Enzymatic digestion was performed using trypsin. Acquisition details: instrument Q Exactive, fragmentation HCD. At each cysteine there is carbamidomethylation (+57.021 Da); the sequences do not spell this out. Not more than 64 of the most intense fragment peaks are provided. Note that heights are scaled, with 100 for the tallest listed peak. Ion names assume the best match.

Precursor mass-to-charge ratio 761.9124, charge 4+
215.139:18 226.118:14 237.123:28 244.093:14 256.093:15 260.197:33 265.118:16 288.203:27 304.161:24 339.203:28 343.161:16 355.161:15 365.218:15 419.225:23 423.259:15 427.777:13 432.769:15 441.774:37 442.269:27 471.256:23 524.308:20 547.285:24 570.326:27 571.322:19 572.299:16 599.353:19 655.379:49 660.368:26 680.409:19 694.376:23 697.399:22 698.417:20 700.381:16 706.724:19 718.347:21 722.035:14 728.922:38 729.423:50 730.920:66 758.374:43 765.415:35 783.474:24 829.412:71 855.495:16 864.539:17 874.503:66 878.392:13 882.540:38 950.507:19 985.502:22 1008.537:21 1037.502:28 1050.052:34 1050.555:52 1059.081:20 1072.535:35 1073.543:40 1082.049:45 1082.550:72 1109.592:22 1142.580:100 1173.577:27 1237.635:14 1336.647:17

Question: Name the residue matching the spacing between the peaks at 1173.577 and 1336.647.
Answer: The step is 163.070; tyrosine (Y) has residue mass 163.063 and matches it.

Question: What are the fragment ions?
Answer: 260.197 [y2 +LK], 423.259 [y3 +Y], 524.308 [y4 +T], 758.374 [y6 +SM[Oxidation]], 829.412 [y7 +A], 985.502 [y9 +GV], 1072.535 [y10 +S], 1173.577 [y11 +T], 1336.647 [y12 +Y], 1082.049 [y19++], 442.269 [b4], 655.379 [b6 +NV], 783.474 [b7 +K], 882.540 [b8 +V], 441.774 [b8++], 1059.081 [b19++], 694.376 [y6-CH4SO], 765.415 [y7-CH4SO], 1008.537 [y10-CH4SO], 1050.052 [y19-CH4SO++], 1073.543 [y19-NH3++], 864.539 [b8-H2O], 432.769 [b8-H2O++], 339.203 [PIQ internal], 343.161 [ENV internal], 471.256 [KENV internal], 1050.555 [y19-CH4SO++ iso1], 1082.550 [y19++ iso1]

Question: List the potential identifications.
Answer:
1) ALKENVKVPIQLHTHYTSGVASM[Oxidation]TYLK (high)

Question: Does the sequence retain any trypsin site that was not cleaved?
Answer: 2, C-terminal to K3 and K7.

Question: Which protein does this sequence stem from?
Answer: Conserved carboxylase region (Cthe_0701, A3DDA7, Acetivibrio thermocellus), residues 191 to 217; number of other genes with the same peptide: 1.

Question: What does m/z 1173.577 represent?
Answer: Ion y11 is the peak at m/z 1173.577: the last 11 residues (TSGVASMTYLK), charge 1+.

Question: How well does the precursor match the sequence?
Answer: From the calculated m/z, 761.9114, an error of +1.3 ppm follows.